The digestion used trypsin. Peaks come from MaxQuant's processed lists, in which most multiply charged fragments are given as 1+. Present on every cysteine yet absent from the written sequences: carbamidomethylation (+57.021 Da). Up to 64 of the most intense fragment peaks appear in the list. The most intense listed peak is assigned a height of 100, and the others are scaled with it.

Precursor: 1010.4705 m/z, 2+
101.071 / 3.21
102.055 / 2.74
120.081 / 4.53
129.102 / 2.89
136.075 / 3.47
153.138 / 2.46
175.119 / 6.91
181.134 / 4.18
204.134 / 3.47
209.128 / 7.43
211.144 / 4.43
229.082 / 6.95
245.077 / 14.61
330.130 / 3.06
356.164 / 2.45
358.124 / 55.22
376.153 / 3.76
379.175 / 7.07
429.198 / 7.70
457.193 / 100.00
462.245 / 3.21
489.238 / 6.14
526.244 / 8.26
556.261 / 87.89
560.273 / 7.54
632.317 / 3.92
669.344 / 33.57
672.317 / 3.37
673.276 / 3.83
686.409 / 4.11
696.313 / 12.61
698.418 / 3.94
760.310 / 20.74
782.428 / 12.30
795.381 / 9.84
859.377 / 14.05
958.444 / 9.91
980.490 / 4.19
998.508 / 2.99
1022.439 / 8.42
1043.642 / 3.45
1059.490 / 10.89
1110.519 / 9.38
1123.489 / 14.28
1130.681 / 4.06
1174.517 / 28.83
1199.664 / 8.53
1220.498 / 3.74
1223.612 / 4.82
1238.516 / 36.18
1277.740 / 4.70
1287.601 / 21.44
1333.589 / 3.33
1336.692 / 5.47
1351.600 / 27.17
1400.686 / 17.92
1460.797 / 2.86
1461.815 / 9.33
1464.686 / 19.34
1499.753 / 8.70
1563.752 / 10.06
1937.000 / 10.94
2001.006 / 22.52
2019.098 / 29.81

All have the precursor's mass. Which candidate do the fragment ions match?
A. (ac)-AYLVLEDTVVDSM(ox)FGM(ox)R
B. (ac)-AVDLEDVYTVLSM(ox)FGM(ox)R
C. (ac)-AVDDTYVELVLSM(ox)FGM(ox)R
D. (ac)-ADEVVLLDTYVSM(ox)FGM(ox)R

Answer: D, (ac)-ADEVVLLDTYVSM(ox)FGM(ox)R. Ion types: b and y; matched: 6 for A, 5 for B, 5 for C and 19 for D.

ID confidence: 99%
Peak labels: [(175.12, "y1 +R"), (379.18, "y3 +GM(ox)"), (526.24, "y4 +F"), (673.28, "y5 +M(ox)"), (760.31, "y6 +S"), (859.38, "y7 +V"), (1022.44, "y8 +Y"), (1123.49, "y9 +T"), (1238.52, "y10 +D"), (1351.60, "y11 +L"), (1464.69, "y12 +L"), (1563.75, "y13 +V"), (229.08, "b2 +(ac)-AD"), (358.12, "b3 +E"), (457.19, "b4 +V"), (556.26, "b5 +V"), (669.34, "b6 +L"), (782.43, "b7 +L"), (998.51, "b9 +DT"), (462.25, "y4-CH4SO"), (696.31, "y6-CH4SO"), (795.38, "y7-CH4SO"), (958.44, "y8-CH4SO"), (1059.49, "y9-CH4SO"), (1174.52, "y10-CH4SO"), (1220.50, "y10-H2O"), (1287.60, "y11-CH4SO"), (1333.59, "y11-H2O"), (1400.69, "y12-CH4SO"), (1499.75, "y13-CH4SO"), (980.49, "b9-H2O"), (330.13, "a3"), (429.20, "a4"), (245.08, "internal DE"), (102.06, "immonium E"), (120.08, "immonium F"), (136.08, "immonium Y")]